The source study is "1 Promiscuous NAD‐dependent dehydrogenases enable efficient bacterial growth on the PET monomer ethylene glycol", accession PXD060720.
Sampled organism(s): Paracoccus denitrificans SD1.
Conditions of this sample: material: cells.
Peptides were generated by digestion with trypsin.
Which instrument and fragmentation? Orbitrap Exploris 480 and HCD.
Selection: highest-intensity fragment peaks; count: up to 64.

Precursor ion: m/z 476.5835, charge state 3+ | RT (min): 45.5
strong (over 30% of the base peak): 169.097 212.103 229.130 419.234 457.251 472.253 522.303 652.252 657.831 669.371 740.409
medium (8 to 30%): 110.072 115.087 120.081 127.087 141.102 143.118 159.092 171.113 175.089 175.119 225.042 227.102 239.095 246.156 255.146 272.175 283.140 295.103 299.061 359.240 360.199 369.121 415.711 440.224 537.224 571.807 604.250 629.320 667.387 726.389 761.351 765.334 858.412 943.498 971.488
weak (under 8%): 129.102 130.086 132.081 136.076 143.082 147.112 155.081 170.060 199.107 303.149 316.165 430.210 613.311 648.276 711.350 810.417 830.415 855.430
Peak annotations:
457.251	y5+
657.831	y13++
229.130	y5++
212.103	internal PGG
175.119	y1+
571.807	y11++
360.199	y4+
283.140	internal PGGA
858.412	b8+
629.320	y12++
120.081	Imm-F
971.488	b9+
761.351	b7+
667.387	y7+
171.113	b2+
943.498	a9+
440.224	y5-NH3+
143.118	a2+
246.156	y2+
830.415	a8+
Shortlist:
- LGDGFRDPLPGGAR, probability 0.99
Mods: none | Matched intensity: 40% | Cleavages seen: 9 of 13 | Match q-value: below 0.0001 | Organism: Paracoccus denitrificans